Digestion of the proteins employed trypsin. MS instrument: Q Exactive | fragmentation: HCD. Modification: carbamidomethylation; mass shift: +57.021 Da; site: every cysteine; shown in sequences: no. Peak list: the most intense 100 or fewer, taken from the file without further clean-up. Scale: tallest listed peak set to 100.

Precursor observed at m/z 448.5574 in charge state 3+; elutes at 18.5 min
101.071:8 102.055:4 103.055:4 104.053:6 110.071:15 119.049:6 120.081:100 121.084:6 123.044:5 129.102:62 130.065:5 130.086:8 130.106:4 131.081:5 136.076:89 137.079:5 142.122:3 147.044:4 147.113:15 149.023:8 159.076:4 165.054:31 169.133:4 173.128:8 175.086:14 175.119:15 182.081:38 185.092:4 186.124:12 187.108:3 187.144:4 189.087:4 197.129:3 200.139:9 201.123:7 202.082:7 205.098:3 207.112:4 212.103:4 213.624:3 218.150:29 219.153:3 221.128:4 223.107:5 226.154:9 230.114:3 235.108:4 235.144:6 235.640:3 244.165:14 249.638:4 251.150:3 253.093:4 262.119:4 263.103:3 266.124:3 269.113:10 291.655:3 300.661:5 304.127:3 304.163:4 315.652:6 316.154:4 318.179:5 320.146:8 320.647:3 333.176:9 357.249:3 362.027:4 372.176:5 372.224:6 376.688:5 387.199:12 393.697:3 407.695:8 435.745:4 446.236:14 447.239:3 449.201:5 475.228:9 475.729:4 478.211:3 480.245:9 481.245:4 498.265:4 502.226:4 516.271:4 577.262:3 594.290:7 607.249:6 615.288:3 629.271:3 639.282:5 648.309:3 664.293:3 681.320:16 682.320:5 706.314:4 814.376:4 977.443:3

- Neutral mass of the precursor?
  Neutral mass: 1342.650 Da; formula: (m/z − 1.00728) × 3.

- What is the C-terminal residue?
  The residue is lysine (K).

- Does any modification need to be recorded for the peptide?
  Negative.

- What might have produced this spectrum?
  GKQTTFSNFDAK
How sure: 99%

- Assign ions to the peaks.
  120.081 [imm. F]; 129.102 [y_1-H2O]; 218.150 [y_2]; 681.320 [y_6]; 147.113 [y_1]; 186.124 [b_2]; 480.245 [y_4]; 333.176 [y_3]; 200.139 [y_2-H2O]; 101.071 [imm. Q]; 130.086 [y_1-NH3]; 594.290 [y_5]; 201.123 [y_2-NH3]; 121.084 [imm. F iso1]; 682.320 [y_6 iso1]; 498.265 [b_5-H2O]; 130.106 [y_1-H2O iso1]; 481.245 [y_4 iso1]; 249.638 [b_5-H2O++]; 664.293 [y_6-NH3]; 577.262 [y_5-NH3]; 219.153 [y_2 iso1]

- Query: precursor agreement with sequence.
  -1.0 ppm, based on a calculated m/z of 448.5579.

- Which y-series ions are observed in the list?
  y1, y2, y3, y4, y5 and y6.

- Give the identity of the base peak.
  The peak at m/z 120.081 is the ion imm. F, which here means the immonium ion of phenylalanine.